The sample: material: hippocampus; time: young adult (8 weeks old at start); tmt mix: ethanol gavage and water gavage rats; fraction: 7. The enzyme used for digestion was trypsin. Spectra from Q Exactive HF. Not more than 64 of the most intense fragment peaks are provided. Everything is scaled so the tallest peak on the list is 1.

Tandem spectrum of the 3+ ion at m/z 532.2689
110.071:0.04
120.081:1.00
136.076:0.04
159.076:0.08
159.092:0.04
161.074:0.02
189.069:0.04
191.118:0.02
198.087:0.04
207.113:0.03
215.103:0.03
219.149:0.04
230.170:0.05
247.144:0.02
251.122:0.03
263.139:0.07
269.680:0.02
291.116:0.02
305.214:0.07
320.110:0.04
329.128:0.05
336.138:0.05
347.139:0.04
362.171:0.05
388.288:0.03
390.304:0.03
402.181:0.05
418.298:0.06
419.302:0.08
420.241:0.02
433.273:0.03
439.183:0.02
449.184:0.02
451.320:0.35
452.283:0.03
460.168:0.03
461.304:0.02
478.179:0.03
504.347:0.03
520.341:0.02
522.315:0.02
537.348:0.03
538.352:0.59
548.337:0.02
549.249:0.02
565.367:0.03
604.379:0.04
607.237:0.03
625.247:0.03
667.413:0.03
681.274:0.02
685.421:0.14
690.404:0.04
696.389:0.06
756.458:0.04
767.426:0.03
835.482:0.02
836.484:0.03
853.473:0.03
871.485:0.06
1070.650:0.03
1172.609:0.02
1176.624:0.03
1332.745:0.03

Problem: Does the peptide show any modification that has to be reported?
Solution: Yes, report a TMTpro tag on K12.

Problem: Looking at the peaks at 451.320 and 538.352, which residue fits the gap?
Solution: The spacing of 87.032 matches serine (S), whose residue mass is 87.032.

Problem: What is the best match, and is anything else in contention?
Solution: SAMGMFVDAFSK(tmtpro)
Match confidence: 99%

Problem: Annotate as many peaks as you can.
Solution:
m/z 120.08: immonium F
m/z 159.08: b2
m/z 161.07: int(MG-CO)
m/z 189.07: int(MG)
m/z 215.10: int(VD)
m/z 219.15: int(FV-CO)
m/z 247.14: int(FV)
m/z 269.68: y2^2+
m/z 305.21: intact tag
m/z 320.11: int(MGM)
m/z 329.13: b4-H2O
m/z 336.14: int(GMF)
m/z 347.14: b4
m/z 362.17: int(FVD)
m/z 451.32: y1
m/z 460.17: b5-H2O
m/z 478.18: b5
m/z 520.34: y2-H2O
m/z 538.35: y2
m/z 607.24: b6-H2O
m/z 625.25: b6
m/z 667.41: y3-H2O
m/z 685.42: y3
m/z 756.46: y4
m/z 853.47: y5-H2O
m/z 871.49: y5

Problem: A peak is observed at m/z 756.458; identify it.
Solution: m/z 756.458: y4, the last 4 residues (AFSK), charge 1+.

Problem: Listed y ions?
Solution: y1, y2, y3, y4 and y5.